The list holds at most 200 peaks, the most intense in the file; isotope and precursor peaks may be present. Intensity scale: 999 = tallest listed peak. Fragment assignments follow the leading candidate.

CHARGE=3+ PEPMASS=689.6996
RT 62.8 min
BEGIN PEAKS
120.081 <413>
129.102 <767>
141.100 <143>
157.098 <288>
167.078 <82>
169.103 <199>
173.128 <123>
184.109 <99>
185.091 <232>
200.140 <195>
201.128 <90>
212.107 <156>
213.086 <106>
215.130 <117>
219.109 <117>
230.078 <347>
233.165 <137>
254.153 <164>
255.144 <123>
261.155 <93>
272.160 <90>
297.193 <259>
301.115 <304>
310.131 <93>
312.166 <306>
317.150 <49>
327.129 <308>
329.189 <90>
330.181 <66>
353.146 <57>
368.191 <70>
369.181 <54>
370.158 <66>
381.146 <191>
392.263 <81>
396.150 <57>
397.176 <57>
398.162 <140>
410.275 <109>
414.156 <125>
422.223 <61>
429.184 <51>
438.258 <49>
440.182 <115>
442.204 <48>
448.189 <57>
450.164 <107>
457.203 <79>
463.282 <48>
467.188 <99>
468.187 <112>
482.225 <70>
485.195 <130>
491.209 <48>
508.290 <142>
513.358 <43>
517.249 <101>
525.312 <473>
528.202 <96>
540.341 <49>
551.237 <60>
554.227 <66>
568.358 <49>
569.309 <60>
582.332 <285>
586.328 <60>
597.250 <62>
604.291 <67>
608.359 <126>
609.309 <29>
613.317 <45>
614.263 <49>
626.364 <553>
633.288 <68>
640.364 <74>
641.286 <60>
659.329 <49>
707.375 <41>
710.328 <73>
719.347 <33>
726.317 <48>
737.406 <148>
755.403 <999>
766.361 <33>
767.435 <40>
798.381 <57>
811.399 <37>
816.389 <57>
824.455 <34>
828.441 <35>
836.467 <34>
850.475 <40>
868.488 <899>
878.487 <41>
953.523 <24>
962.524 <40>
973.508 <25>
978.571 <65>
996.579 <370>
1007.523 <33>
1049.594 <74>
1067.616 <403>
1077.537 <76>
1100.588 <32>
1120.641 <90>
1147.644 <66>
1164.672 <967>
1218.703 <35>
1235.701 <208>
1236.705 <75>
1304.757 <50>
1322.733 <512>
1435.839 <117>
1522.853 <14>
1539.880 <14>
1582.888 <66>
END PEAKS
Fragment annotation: 329.189: y3 +GPR; 525.312: y5 +PV; 626.364: y6 +T; 755.403: y7 +E; 868.488: y8 +I; 996.579: y9 +K; 1067.616: y10 +A; 1164.672: y11 +P; 1235.701: y12 +A; 1322.733: y13 +S; 1435.839: y14 +I; 1582.888: y15 +F; 185.091: b2 +SP; 414.156: b4 +ND; 485.195: b5 +A; 255.144: y2-NH3; 312.166: y3-NH3; 508.290: y5-NH3; 608.359: y6-H2O; 737.406: y7-H2O; 850.475: y8-H2O; 978.571: y9-H2O; 1049.594: y10-H2O; 1147.644: y11-NH3; 167.078: b2-H2O; 396.150: b4-H2O; 467.188: b5-H2O; 614.263: b6-H2O; 811.399: b16-H2O++; 157.098: a2; 457.203: a5; 200.140: internal AK; 230.078: internal ND; 272.160: internal ISA; 297.193: internal PAK; 301.115: internal NDA; 327.129: internal PND; 410.275: internal PAKI; 640.364: internal PAKIET; 120.081: immonium F; 1236.705: y12 isotope
Assignment: SPNDAFISAPAKIETPVGPR
ID confidence: high, 99%
Chemical formula: C92H147N25O29
Share of listed intensity explained: 62%
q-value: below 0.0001
Precursor neutral mass: 2066.077 Da

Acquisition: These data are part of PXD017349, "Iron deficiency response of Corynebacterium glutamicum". The sample was obtained from Corynebacterium glutamicum ATCC 13032. Sample details: strain: ATCC 13032; genotype: wild type; material: cells; medium: glucose minimal medium; time: late exponential phase; treatment: regular iron; dose: 36 µM iron. Digestion was done with trypsin. The experiment used TripleTOF 6600 as its mass spectrometer.